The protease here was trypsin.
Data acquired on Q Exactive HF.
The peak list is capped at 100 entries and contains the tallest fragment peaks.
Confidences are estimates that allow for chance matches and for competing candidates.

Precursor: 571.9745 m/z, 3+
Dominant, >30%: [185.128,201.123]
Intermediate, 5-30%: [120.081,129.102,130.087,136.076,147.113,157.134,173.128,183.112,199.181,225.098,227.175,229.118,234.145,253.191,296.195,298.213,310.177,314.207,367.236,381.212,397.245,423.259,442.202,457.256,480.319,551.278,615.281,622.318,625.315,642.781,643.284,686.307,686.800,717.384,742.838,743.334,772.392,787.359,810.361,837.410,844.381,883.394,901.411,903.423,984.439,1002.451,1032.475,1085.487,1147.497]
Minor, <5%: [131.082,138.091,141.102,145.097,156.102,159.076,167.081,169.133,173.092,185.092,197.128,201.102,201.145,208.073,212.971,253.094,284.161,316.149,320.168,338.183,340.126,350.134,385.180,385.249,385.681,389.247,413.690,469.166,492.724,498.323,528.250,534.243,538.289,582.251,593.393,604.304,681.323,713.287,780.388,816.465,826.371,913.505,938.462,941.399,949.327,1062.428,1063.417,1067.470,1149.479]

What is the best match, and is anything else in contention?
{"LAILSLTTGGTASM[Oxidation]FSK": 0.99}

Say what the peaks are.
b2 185.13, y6 686.31, a2 157.13, Imm-F 120.08, y5 615.28, b3 298.21, y1 147.11, int(ILS-H2O) 296.20, y9 901.41, y9-H2O 883.39, b5-H2O 480.32, y1-H2O 129.10, y6-CH4SO 622.32, y9-CH4SO 837.41, y1-NH3 130.09, y11-H2O 1085.49, int(ILS) 314.21, y10 1002.45, y7 787.36, y8 844.38, y3 381.21, y10-H2O 984.44, y9-H2O^2 442.20, y2 234.15, y10-H2O^2 492.72, y4 528.25, y8-CH4SO 780.39, y8-H2O 826.37, b5 498.32, y10-CH4SO 938.46, b6-H2O 593.39, y8-H2O^2 413.69, y7-H2O^2 385.18
Probable second peptide in the scan: DLISHDEMFSDIYK (3+), giving b2 229.12, y2 310.18, y3 423.26, y4 538.29, y5 625.32, b6 681.32, y6 772.39, b7 810.36, y7 903.42, b8 941.40, y8 1032.48, y9 1147.50